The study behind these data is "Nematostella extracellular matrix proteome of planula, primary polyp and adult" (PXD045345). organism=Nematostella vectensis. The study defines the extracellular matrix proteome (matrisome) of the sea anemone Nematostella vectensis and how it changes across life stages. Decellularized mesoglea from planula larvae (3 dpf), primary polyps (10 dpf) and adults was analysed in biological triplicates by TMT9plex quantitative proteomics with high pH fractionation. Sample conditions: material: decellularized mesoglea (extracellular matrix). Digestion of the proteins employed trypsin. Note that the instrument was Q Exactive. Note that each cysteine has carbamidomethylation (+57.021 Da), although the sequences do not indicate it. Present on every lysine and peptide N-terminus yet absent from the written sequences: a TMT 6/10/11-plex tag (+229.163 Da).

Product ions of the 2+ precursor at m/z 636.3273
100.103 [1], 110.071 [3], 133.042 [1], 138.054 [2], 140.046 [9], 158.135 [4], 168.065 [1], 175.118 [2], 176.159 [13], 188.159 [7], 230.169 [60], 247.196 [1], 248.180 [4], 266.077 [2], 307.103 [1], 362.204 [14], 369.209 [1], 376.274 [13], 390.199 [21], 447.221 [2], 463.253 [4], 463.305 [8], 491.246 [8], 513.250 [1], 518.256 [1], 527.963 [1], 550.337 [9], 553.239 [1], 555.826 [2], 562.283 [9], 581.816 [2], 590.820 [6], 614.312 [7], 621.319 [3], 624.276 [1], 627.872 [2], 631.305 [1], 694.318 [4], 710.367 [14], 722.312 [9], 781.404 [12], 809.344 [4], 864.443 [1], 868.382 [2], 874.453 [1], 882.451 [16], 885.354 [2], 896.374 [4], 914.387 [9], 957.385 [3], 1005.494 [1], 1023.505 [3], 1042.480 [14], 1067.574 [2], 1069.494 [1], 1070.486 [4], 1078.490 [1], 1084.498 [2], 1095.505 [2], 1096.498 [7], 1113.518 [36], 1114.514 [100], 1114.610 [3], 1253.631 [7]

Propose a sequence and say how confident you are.
CTACSSK
Certainty: very strong, 99%

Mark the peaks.
133.04 -> immonium C(cam), 230.17 -> whole tag, 362.20 -> a1, 376.27 -> y1, 390.20 -> b1, 463.25 -> a2, 463.31 -> y2, 491.25 -> b2, 550.34 -> y3, 562.28 -> b3, 694.32 -> a4, 710.37 -> y4, 722.31 -> b4, 781.40 -> y5, 809.34 -> b5, 864.44 -> y6-H2O, 868.38 -> a6, 882.45 -> y6, 896.37 -> b6

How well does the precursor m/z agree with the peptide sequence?
The calculated m/z comes out at 636.3280, for an error of -1.2 ppm.

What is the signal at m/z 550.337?
Peak at m/z 550.337, assigned y3: the last 3 residues (SSK), charge 1+.

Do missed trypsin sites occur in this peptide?
No, none.